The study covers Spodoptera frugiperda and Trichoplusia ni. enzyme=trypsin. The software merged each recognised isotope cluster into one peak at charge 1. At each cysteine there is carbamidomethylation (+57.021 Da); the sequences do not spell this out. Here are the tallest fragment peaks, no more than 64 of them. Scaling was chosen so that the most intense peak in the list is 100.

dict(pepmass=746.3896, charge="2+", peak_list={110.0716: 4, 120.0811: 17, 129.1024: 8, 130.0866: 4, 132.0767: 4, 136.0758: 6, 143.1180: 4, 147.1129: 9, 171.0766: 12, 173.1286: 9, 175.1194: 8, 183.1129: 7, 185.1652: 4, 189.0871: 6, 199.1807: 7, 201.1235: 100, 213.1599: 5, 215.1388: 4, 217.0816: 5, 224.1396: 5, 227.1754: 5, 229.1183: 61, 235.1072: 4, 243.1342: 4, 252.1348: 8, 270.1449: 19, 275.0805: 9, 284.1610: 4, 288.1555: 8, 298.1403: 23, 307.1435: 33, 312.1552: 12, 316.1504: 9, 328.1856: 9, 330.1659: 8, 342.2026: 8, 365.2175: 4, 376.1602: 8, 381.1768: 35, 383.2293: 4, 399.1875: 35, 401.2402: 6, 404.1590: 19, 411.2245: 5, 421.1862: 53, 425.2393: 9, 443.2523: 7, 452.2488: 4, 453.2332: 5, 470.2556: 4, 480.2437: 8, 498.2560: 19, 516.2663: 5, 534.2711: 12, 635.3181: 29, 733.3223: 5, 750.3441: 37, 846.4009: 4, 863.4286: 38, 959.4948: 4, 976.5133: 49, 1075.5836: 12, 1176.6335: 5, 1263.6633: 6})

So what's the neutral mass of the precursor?
Result 1490.765 Da; calc: (m/z − 1.00728) × 2.

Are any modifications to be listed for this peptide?
No modification to report.

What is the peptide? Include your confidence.
DLSTVLIDTINCK
How sure: confident, 99%

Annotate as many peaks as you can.
201.1235 [a2], 229.1183 [b2], 421.1862 [y3], 976.5133 [y8], 863.4286 [y7], 750.3441 [y6], 399.1875 [b4-H2O], 307.1435 [y2], 635.3181 [y5], 298.1403 [b3-H2O], 404.1590 [y3-NH3], 498.2560 [b5-H2O], 534.2711 [y4], 1075.5836 [y9], 312.1552 [internal-IDT-H2O], 171.0766 [internal-ST-H2O], 316.1504 [b3], 275.0805 [internal-NC], 147.1129 [y1], 129.1024 [y1-H2O], 342.2026 [internal-LID], 288.1555 [a3], 330.1659 [internal-IDT], 480.2437 [y8-NH3++], 443.2523 [internal-LIDT], 199.1807 [internal-LI-CO], 401.2402 [internal-LSTV], 189.0871 [internal-ST], 1263.6633 [y11], 516.2663 [b5], 227.1754 [internal-LI], 733.3223 [y6-NH3], 213.1599 [internal-VL], 1176.6335 [y10], 217.0816 [internal-DT], 215.1388 [internal-TI], 185.1652 [internal-VL-CO], 846.4009 [y7-NH3], 959.4948 [y8-NH3], 130.0866 [y1-NH3]

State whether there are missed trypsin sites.
No missed sites.